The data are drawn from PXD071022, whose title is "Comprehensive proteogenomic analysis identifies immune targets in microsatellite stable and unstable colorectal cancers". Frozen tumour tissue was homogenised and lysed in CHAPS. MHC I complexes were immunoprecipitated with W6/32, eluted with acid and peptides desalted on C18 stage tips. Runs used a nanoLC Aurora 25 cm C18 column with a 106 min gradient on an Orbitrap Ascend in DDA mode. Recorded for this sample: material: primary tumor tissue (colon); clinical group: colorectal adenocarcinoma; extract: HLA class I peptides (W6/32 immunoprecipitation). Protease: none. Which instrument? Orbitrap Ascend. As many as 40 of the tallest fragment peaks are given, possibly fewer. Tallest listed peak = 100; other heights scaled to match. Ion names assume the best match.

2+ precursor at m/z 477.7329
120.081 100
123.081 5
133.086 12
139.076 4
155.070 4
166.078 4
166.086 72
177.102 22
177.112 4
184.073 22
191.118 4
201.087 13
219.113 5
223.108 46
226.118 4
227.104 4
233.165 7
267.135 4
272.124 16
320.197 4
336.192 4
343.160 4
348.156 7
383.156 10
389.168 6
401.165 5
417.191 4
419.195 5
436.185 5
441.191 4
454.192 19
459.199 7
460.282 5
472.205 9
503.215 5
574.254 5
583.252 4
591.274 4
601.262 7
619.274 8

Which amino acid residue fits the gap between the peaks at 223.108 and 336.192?
The step is 113.084; leucine or isoleucine (L/I) has residue mass 113.084 and matches it.

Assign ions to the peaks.
| m/z | ion |
|---|---|
| 166.086 | y1 +F |
| 223.108 | y2 +G |
| 336.192 | y3 +L |
| 201.087 | b2 +EA |
| 272.124 | b3 +A |
| 401.165 | b4 +E |
| 472.205 | b5 +A |
| 619.274 | b6 +F |
| 383.156 | b4-H2O |
| 454.192 | b5-H2O |
| 601.262 | b6-H2O |
| 591.274 | a6 |
| 191.118 | int(AF-CO) |
| 219.113 | int(AF) |
| 343.160 | int(AAEA) |
| 348.156 | int(EAF) |
| 419.195 | int(AEAF) |
| 120.081 | F immonium |

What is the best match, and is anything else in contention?
EAAEAFLGF (very high)

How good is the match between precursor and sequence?
We calculate m/z 477.7320, so the error is +1.9 ppm.

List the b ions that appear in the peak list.
b2, b3, b4, b5 and b6.

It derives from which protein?
Serine/threonine-protein kinase Sgk1 (SGK1, O00141), residues 413 to 421.

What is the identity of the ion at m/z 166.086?
m/z 166.086 is y1: the last residue (F), charge 1+.